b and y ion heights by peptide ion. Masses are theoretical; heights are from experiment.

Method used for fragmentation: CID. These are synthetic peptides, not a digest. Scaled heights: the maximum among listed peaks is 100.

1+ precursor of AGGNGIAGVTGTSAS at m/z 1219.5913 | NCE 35
470.236 4 b6
523.236 15 y6
541.273 2 b7
598.294 4 b8
622.304 5 y7
679.326 80 y8
697.363 35 b9
750.363 55 y9
798.410 24 b10
855.432 15 b11
863.447 5 y10
920.468 31 y11
956.480 40 b12
1034.511 7 y12
1043.512 33 b13
1091.533 25 y13
1114.549 100 b14
1148.554 5 y14

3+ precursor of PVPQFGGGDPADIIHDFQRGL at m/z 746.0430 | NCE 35
310.679 1 y5++
345.224 1 y3
422.240 2 b4
436.722 6 y7++
473.283 2 y4
493.264 2 y8++
549.806 6 y9++
569.308 7 b5
607.320 4 y10++
620.352 7 y5
626.330 4 b6
642.838 5 y11++
683.351 10 b7
691.365 40 y12++
735.378 7 y6
777.389 4 y14++
805.900 7 y15++
808.889 3 b16++
834.410 19 y16++
855.400 12 b9
872.437 14 y7
882.423 5 b17++
907.945 23 y17++
946.452 7 b18++
952.452 5 b10
971.974 2 y18++
985.521 6 y8
1020.500 100 y19++
1023.489 2 b11
1024.503 3 b19++
1053.014 6 b20++
1070.035 1 y20++
1098.605 3 y9
1138.516 3 b12
1251.600 2 b13
1381.722 3 y12

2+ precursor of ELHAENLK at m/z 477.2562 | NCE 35
356.193 100 y6++
380.193 11 b3
412.735 16 y7++
503.282 11 y4
574.320 32 y5
711.378 16 y6

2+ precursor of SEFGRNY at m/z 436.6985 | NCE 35
182.081 2 y1
217.082 50 b2
296.124 1 y2
328.661 19 y5++
346.162 1 b6++
364.150 9 b3
393.182 2 y6++
421.172 1 b4
452.225 1 y3
509.247 23 y4
577.273 2 b5
656.315 100 y5
691.316 4 b6

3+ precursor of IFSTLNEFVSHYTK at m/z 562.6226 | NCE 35
261.160 10 b2
619.314 2 y10++
635.315 1 y5
669.838 4 y11++
713.354 100 y12++
786.888 20 y13++

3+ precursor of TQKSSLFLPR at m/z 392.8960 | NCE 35
136.589 2 y2++
175.119 5 y1
193.132 7 y3++
230.114 12 b2
266.640 33 b5++
272.172 85 y2
323.182 38 b6++
358.208 6 b3
366.724 9 y6++
385.256 70 y3
396.716 4 b7++
410.240 1 y7++
445.241 8 b4
453.258 22 b8++
474.287 52 y8++
501.785 1 b9++
532.324 100 y4
538.317 10 y9++
645.408 29 y5
792.425 10 b7

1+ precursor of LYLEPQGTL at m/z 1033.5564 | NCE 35
515.282 100 y5
519.281 2 b4
644.325 5 y6
744.393 5 b6
757.409 7 y7
801.414 8 b7
902.462 31 b8
920.472 1 y8

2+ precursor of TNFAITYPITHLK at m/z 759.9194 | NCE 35
216.098 1 b2
363.166 12 b3
397.256 2 y3
434.203 15 b4
498.303 6 y4
543.321 2 y9++
547.287 12 b5
578.840 3 y10++
611.388 1 y5
630.325 5 b11++
648.335 7 b6
652.374 22 y11++
708.440 64 y6
709.396 16 y12++
811.398 6 b7
871.504 48 y7
972.551 100 y8
1021.535 1 b9
1085.635 41 y9
1156.672 21 y10
1259.642 3 b11
1303.741 5 y11
1372.726 5 b12

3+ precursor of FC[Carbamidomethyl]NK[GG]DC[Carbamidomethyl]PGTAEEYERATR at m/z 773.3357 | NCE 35
252.156 2 y4++
276.167 1 y2
308.106 10 b2
347.204 2 y3
398.209 3 y6++
422.149 3 b3
462.730 5 y7++
503.305 3 y4
518.702 2 b7++
527.252 4 y8++
562.770 7 y9++
597.737 1 b9++
613.294 3 y10++
632.347 3 y5
633.255 11 b10++
641.805 18 y11++
664.287 12 b4
690.331 71 y12++
697.777 6 b11++
762.298 36 b12++
779.314 2 b5
795.411 2 y6
827.860 100 y14++
924.453 2 y7
939.345 5 b6
948.929 25 y15++
1005.950 49 y16++
1036.397 2 b7
1072.444 1 b17++
1085.966 2 y17++
1194.467 2 b9

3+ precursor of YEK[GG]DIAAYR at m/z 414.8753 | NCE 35
175.119 9 y1
205.113 8 y3++
240.632 32 y4++
268.129 1 b3++
293.113 18 b2
297.174 10 y5++
325.643 8 b4++
338.182 53 y2
354.687 1 y6++
382.185 50 b5++
409.219 88 y3
453.222 27 b7++
475.756 26 y7++
480.257 100 y4
534.753 1 b8++
535.251 5 b3
540.278 2 y8++
593.341 4 y5
650.278 13 b4
763.362 19 b5
834.399 4 b6

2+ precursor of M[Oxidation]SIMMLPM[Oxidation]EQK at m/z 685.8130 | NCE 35
235.075 3 b2
275.171 2 y2
348.159 13 b3
404.214 3 y3
479.199 9 b4
512.237 2 y8++
568.779 2 y9++
610.240 10 b5
612.295 2 y10++
648.302 100 y5
723.324 23 b6
761.386 30 y6
892.427 28 y7
967.412 4 b8
1023.467 33 y8
1096.455 3 b9
1136.551 4 y9
1223.583 1 y10
1224.513 6 b10

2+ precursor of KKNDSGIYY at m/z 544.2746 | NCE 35
182.081 16 y1
257.197 3 b2
345.145 81 y2
371.240 3 b3
372.206 4 b7++
453.738 93 b8++
458.229 3 y3
486.267 31 b4
515.250 3 y4
573.299 4 b5
602.282 8 y5
630.321 4 b6
743.405 100 b7
831.352 1 y7
906.468 34 b8
959.447 8 y8